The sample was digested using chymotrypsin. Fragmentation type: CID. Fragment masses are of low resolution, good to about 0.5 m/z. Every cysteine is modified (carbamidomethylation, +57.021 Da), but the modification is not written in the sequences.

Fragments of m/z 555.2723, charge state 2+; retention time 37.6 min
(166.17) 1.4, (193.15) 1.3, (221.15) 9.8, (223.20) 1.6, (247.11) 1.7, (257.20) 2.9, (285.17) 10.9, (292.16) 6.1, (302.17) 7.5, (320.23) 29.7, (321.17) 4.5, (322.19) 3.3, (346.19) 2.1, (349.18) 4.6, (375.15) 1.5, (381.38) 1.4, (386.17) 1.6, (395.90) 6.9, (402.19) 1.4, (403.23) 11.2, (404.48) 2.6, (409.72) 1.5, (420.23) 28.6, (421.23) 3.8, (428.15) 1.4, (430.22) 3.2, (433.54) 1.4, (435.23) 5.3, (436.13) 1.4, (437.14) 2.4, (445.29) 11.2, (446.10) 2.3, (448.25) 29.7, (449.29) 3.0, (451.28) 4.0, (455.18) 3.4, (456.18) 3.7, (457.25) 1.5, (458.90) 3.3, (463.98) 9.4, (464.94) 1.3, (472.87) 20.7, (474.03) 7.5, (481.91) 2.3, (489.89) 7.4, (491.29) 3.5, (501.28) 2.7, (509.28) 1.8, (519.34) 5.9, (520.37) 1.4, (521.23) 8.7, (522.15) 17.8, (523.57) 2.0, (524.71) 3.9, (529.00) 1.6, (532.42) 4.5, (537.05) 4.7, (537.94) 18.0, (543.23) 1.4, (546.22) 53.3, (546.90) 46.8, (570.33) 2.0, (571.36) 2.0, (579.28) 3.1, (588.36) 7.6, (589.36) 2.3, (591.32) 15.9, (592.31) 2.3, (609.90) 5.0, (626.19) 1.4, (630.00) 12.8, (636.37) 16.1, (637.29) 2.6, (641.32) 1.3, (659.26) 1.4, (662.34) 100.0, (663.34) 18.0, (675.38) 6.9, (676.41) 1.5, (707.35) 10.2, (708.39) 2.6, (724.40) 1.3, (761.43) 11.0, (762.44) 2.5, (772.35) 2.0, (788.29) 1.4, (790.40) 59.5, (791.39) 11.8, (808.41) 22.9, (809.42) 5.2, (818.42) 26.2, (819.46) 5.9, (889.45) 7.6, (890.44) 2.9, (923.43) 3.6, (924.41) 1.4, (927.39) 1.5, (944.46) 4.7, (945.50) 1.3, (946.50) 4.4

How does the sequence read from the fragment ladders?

Precursor m/z 555.2723, charge 2+, neutral mass 1108.530 Da.

From the C-terminus, the y series, with water plus one proton (19.018) as its origin:
y? 320.23: +301.21 = a gap that may be D + W (this step gives no order)
y? 435.23: +115.00 = D
y? 591.32: +156.09 = R
y? 662.34: +71.02 = A
y? 761.43: +99.09 = V
y? 818.42: +56.99 = G
y? 889.45: +71.03 = A
y? 946.50: +57.05 = G
Final y -> MH+: 163.04 = Y

b series (read from the N-terminus; start 1.007, a proton):
b2 221.15: +220.14 = a gap that may be G + Y (this step gives no order)
b3 292.16: +71.01 = A
b4 349.18: +57.02 = G
b5 448.25: +99.07 = V
b6 519.34: +71.09 = A
b7 675.38: +156.04 = R
b8 790.40: +115.02 = D
b10 944.46: +154.06 = a gap that may be G + P (this step gives no order)
The whole peptide (MH+ - H2O) lies 147.07 above the last b ion, matching F

Reading, N- to C-terminus: YGAGVARD[154.06]F (unresolved stretches are given as masses).

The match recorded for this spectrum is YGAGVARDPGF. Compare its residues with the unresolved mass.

154.06: PG, 154.074 by calculation
Peptide mass: 1108.530 Da (calculated).

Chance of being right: 0.99
Fragment matches: y3+ (320.23) | y4+ (435.23) | y5+ (591.32) | y6+ (662.34) | y7+ (761.43) | y8+ (818.42) | y9+ (889.45) | y9++ (445.29) | y10+ (946.50) | b2+ (221.15) | b3+ (292.16) | b4+ (349.18) | b5+ (448.25) | b6+ (519.34) | b7+ (675.38) | b8+ (790.40) | b10+ (944.46) | b10++ (472.87) | y3-H2O+ (302.17) | b5-H2O+ (430.22) | b6-H2O+ (501.28) | b8-H2O+ (772.35) | a5+ (420.23) | a6+ (491.29) | precursor-H2O++ (546.22) | y4+ iso1 (436.13) | b5+ iso1 (449.29) | b6+ iso1 (520.37) | y5+ iso1 (592.31) | y6+ iso1 (663.34) | b7+ iso1 (676.41) | b8+ iso1 (791.39) | y8+ iso1 (819.46) | y9+ iso1 (890.44) | b10+ iso1 (945.50)